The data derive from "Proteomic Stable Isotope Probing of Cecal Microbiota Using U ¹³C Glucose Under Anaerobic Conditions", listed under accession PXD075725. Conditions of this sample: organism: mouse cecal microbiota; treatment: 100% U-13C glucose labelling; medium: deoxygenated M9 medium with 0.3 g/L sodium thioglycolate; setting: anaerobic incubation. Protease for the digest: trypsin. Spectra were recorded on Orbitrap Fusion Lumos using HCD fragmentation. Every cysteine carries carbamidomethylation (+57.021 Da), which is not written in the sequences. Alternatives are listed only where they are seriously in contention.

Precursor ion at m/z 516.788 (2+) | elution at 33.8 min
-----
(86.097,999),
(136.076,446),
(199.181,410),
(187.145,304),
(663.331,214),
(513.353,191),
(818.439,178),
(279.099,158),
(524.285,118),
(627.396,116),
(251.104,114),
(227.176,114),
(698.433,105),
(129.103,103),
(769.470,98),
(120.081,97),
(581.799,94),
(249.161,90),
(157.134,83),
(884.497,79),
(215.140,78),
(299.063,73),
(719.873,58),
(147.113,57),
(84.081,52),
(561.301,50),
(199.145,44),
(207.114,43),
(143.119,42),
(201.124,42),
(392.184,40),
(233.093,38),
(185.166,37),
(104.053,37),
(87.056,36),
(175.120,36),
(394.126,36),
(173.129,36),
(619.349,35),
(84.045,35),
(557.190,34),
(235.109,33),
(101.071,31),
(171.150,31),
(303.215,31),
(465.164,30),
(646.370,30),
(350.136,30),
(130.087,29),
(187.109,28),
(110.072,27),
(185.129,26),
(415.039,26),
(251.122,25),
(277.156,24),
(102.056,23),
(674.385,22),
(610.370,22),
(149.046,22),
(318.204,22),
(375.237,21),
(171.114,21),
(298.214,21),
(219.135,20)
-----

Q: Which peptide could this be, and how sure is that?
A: TLGSIADLSR
Probability correct: 98%

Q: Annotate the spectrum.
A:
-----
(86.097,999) L/I immonium,
(136.076,446) none,
(199.181,410) none,
(187.145,304) a2,
(663.331,214) none,
(513.353,191) none,
(818.439,178) y8,
(279.099,158) none,
(524.285,118) none,
(627.396,116) none,
(251.104,114) none,
(227.176,114) none,
(698.433,105) none,
(129.103,103) none,
(769.470,98) none,
(120.081,97) none,
(581.799,94) none,
(249.161,90) none,
(157.134,83) none,
(884.497,79) none,
(215.140,78) b2,
(299.063,73) none,
(719.873,58) none,
(147.113,57) none,
(84.081,52) none,
(561.301,50) y5,
(199.145,44) none,
(207.114,43) none,
(143.119,42) none,
(201.124,42) none,
(392.184,40) none,
(233.093,38) none,
(185.166,37) none,
(104.053,37) none,
(87.056,36) none,
(175.120,36) y1,
(394.126,36) none,
(173.129,36) none,
(619.349,35) none,
(84.045,35) none,
(557.190,34) none,
(235.109,33) none,
(101.071,31) none,
(171.150,31) none,
(303.215,31) none,
(465.164,30) none,
(646.370,30) none,
(350.136,30) none,
(130.087,29) none,
(187.109,28) none,
(110.072,27) none,
(185.129,26) none,
(415.039,26) none,
(251.122,25) none,
(277.156,24) none,
(102.056,23) none,
(674.385,22) y6,
(610.370,22) none,
(149.046,22) none,
(318.204,22) none,
(375.237,21) y3,
(171.114,21) none,
(298.214,21) none,
(219.135,20) none
-----

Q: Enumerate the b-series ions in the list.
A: b2.

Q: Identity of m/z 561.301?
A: The peak at m/z 561.301 is the ion y5, which here means the last 5 residues (ADLSR), charge 1+.

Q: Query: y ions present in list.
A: y1, y3, y5, y6 and y8.